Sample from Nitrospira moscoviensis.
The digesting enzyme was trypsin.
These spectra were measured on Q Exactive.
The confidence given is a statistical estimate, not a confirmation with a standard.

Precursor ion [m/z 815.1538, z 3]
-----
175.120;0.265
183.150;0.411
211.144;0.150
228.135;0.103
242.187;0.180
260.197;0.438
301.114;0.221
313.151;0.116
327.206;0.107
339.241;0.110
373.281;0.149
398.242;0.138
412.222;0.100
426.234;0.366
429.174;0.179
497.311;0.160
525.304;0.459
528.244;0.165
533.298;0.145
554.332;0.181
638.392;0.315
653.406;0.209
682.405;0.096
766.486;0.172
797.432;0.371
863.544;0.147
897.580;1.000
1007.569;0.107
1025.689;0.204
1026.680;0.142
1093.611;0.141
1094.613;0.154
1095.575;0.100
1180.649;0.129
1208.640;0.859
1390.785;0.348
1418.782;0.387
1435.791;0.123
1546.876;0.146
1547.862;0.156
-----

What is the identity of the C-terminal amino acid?
Lysine, K.

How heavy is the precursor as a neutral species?
Mass (neutral) 2442.440 Da, computed as (m/z − 1.00728) × 3.

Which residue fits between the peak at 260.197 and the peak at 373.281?
A residue mass of 113.084, that of leucine or isoleucine (L/I), matches the observed gap of 113.084.

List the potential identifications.
DGQQVLRPLSNPIKPTGGLVILK (very strong)

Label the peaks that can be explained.
* 897.58 = y9
* 1208.64 = b11
* 525.30 = internal PTGGLV
* 260.20 = y2
* 183.15 = internal PL-CO
* 1418.78 = b13
* 797.43 = b7
* 426.23 = internal PTGGL
* 1390.79 = a13
* 301.11 = b3
* 1025.69 = y10
* 242.19 = y2-H2O
* 429.17 = b4
* 766.49 = y15-H2O²⁺
* 528.24 = b5
* 1094.61 = b10
* 211.14 = internal PL
* 373.28 = y3
* 1546.88 = b14
* 1180.65 = a11
* 313.15 = internal PTGG
* 339.24 = internal PIK
* 327.21 = internal KPT
* 1007.57 = b9
* 228.14 = internal QV
* 412.22 = internal PLSN

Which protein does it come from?
Dihydroxy-acid dehydratase (ilvD, A0A0K2GGT9), residues 362 to 384.